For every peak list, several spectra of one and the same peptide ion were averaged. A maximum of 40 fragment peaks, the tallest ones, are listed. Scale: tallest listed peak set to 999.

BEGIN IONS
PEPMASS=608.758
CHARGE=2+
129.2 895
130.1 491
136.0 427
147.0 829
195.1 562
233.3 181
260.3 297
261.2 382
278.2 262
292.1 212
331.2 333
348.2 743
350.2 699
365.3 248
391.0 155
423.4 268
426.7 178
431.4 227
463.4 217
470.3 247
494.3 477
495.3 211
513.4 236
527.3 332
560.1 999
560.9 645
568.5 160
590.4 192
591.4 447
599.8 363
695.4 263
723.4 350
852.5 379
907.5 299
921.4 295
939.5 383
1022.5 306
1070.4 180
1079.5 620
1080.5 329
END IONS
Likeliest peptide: HGDC[Carbamidomethyl]GPVESMK - confident, 99%
Mods: carbamidomethylation on C4; Chemical formula: C48H77N15O18S2; Calculated monoisotopic mass: 1215.5012 Da; Share of listed intensity explained: 50%
Peaks accounted for:
  129.2 y1-18
  195.1 b2
  260.3 y2-18
  278.2 y2
  292.1 b3-18
  365.3 y3
  426.7 b8^2
  470.3 b4
  494.3 y4
  495.3 y4 13C
  527.3 b5
  599.8 prec-18^2
  695.4 a7
  723.4 b7
  852.5 b8
  907.5 y8
  921.4 b9-18
  939.5 b9
  1022.5 y9
  1070.4 b10
  1079.5 y10
  1080.5 y10 13C

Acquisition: The sample was obtained from Zea mays. The spectra were recorded with HCD fragmentation. Expect fragment mass errors of up to 0.5 m/z.